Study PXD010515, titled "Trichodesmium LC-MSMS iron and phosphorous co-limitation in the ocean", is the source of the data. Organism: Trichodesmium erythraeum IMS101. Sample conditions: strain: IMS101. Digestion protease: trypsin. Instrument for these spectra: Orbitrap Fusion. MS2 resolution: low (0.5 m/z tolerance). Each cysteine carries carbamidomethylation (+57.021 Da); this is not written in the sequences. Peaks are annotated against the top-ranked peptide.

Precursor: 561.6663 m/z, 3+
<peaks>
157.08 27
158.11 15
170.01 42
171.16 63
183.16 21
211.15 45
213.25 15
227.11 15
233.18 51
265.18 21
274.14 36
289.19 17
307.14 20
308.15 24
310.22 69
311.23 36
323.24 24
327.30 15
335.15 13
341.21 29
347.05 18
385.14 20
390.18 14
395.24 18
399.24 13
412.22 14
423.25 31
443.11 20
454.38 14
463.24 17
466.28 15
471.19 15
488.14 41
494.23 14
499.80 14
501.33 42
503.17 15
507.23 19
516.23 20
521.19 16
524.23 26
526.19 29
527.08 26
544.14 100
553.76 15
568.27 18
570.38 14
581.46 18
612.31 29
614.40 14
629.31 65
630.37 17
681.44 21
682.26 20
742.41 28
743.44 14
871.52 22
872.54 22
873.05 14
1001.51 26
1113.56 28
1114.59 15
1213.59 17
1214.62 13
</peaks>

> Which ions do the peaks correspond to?
y2 +VR 274.14 | y4 +NL 501.33 | y5 +Q 629.31 | y6 +I 742.41 | y7 +E 871.52 | y9 +LE 1113.56 | b5 570.38 | y1-H2O 157.08 | y5-NH3 612.31 | a2 233.18 | b4 or b8^2 471.19 | y5 isotope 630.37 | y6 isotope 743.44 | y9 isotope 1114.59

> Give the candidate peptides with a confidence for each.
#1 FIPLVLEEIQNLVR (prob. 99%)

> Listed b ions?
b5.

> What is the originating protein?
Cobalt transport protein (Tery_4901, Q10V99), residues 233 to 246.

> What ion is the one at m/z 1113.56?
m/z 1113.56 is assigned as y9, that is, the last 9 residues (LEEIQNLVR), charge 1+.

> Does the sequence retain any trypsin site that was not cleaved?
Missed sites: 0.